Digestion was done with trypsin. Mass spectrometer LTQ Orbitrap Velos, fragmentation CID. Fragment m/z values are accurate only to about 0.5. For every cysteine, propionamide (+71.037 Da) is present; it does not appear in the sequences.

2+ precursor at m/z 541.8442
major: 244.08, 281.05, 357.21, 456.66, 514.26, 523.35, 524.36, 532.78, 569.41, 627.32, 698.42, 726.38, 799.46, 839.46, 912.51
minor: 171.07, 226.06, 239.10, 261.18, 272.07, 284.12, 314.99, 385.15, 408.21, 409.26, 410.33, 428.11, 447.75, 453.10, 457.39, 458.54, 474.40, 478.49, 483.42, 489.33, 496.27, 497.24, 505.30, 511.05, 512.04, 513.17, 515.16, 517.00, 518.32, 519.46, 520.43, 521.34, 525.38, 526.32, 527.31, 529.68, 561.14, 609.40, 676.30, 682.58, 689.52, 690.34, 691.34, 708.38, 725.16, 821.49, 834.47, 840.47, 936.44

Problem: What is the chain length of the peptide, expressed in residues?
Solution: Residue count: 10.

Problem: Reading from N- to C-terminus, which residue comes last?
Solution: K, lysine.

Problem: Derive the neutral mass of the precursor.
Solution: It is 1081.674 Da, since (m/z − 1.00728) × 2 gives that value.

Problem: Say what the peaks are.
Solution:
y2: 244.08
y3: 357.21
y5: 569.41
y6: 698.42
y7: 799.46
y8: 912.51
y8^2: 456.66
b2: 171.07
b3: 284.12
b4: 385.15
b5: 514.26
b6: 627.32
b7: 726.38
b8: 839.46
b9: 936.44
y2-H2O: 226.06
b5-H2O: 496.27
b6-H2O: 609.40
b7-H2O: 708.38
b8-H2O: 821.49
parent-H2O^2: 532.78
b5-H2O iso1: 497.24
b5 iso1: 515.16
b8 iso1: 840.47

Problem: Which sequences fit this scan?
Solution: GILTEIVLPK
Estimated probability: 0.99
Could also be: n/a

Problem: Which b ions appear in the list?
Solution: b2, b3, b4, b5, b6, b7, b8 and b9.

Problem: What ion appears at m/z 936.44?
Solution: Peak m/z 936.44 -> b9: the first 9 residues (GILTEIVLP), charge 1+.